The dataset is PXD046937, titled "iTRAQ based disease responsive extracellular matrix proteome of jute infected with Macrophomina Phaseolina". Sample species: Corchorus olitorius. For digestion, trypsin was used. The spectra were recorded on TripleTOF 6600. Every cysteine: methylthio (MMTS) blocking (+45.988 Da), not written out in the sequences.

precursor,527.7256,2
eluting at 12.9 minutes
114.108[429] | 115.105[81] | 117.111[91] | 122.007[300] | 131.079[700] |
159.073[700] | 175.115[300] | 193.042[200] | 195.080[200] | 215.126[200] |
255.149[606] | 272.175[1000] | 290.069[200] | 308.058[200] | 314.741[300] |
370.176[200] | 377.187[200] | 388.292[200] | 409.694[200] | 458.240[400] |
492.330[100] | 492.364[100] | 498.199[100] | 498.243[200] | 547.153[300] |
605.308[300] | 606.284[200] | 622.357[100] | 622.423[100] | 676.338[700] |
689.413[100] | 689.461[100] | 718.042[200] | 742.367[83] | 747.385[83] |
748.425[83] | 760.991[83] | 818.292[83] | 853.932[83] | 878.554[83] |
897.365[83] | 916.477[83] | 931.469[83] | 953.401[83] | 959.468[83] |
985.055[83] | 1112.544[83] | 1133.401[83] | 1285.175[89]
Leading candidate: SACAAFGEPR
Conf.: 99%
Competing matches: none
Modified residues: only the fixed ones
Chemical formula: C43H67N13O14S2
Calculated mass: 1053.4372 Da
Precursor error: -0.5 ppm
Explained intensity: 47%
Bond coverage: 7 of 9
Organism: Corchorus olitorius
Neutral mass: 1053.437 Da
Peak assignments:
114.108[429] [unknown] | 115.105[81] [unknown] | 117.111[91] [unknown] | 122.007[300] [unknown] | 131.079[700] [a2] |
159.073[700] [b2] | 175.115[300] [y1] | 193.042[200] [unknown] | 195.080[200] [unknown] | 215.126[200] [unknown] |
255.149[606] [y2-NH3] | 272.175[1000] [y2] | 290.069[200] [b3-H2O] | 308.058[200] [unknown] | 314.741[300] [unknown] |
370.176[200] [unknown] | 377.187[200] [unknown] | 388.292[200] [unknown] | 409.694[200] [unknown] | 458.240[400] [y4] |
492.330[100] [unknown] | 492.364[100] [unknown] | 498.199[100] [unknown] | 498.243[200] [unknown] | 547.153[300] [unknown] |
605.308[300] [y5] | 606.284[200] [unknown] | 622.357[100] [unknown] | 622.423[100] [unknown] | 676.338[700] [y6] |
689.413[100] [unknown] | 689.461[100] [unknown] | 718.042[200] [unknown] | 742.367[83] [unknown] | 747.385[83] [y7] |
748.425[83] [unknown] | 760.991[83] [unknown] | 818.292[83] [unknown] | 853.932[83] [unknown] | 878.554[83] [unknown] |
897.365[83] [unknown] | 916.477[83] [unknown] | 931.469[83] [unknown] | 953.401[83] [unknown] | 959.468[83] [unknown] |
985.055[83] [unknown] | 1112.544[83] [unknown] | 1133.401[83] [unknown] | 1285.175[89] [unknown]